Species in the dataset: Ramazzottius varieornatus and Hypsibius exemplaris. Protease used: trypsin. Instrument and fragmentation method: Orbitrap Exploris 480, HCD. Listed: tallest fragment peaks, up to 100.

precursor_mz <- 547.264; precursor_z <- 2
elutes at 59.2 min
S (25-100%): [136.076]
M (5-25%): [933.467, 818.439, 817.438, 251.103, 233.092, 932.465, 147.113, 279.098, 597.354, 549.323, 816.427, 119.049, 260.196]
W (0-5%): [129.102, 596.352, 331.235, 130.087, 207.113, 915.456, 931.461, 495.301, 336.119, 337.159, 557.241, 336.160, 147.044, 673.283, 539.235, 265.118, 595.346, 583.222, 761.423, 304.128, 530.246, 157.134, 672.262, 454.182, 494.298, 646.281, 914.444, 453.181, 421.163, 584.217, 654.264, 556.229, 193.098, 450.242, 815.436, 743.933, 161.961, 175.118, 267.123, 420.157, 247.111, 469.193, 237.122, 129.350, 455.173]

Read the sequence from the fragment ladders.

Since the precursor at m/z 547.264 has charge 2+, its neutral mass is 1092.513 Da.

Reading the y ions from the C-terminus, with water plus a proton (19.018) as the start:
y1 147.113: +128.095 = K
y2 260.196: +113.083 = L/I
y3 331.235: +71.039 = A
y4 494.298: +163.063 = Y
y5 595.346: +101.048 = T
y7 815.436: +220.090 = a gap that fits G + Y (order open)
MH+ exceeds the last y ion by 278.08, corresponding to a gap that fits D + Y, or M + M(+15.99) (order open)

The b ladder begins at 1.007 (a proton) and is read from the N-terminus:
b2 279.098: +278.091 = a gap that fits D + Y, or F + M, or M + M(+15.99) (order open)
b3 336.119: +57.021 = G

b 336.119 plus y 595.346 differs from the neutral mass plus two protons by 163.06 = Y

Result: <gap 278.091>GYTYALK, incomplete where a mass is shown. Each L may be isoleucine.

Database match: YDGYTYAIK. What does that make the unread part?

YD weighs 278.090, for the gap of 278.091.
Its calculated mass is 1092.513 Da, and the precursor gives 1092.513.

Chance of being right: 99%
Peak identities: 147.11 -> y1 | 260.20 -> y2 | 331.24 -> y3 | 494.30 -> y4 | 595.35 -> y5 | 815.44 -> y7 | 279.10 -> b2 | 336.12 -> b3 | 129.10 -> y1-H2O | 130.09 -> y1-NH3 | 251.10 -> a2 | 237.12 -> int YT-CO | 265.12 -> int YT | 136.08 -> Imm-Y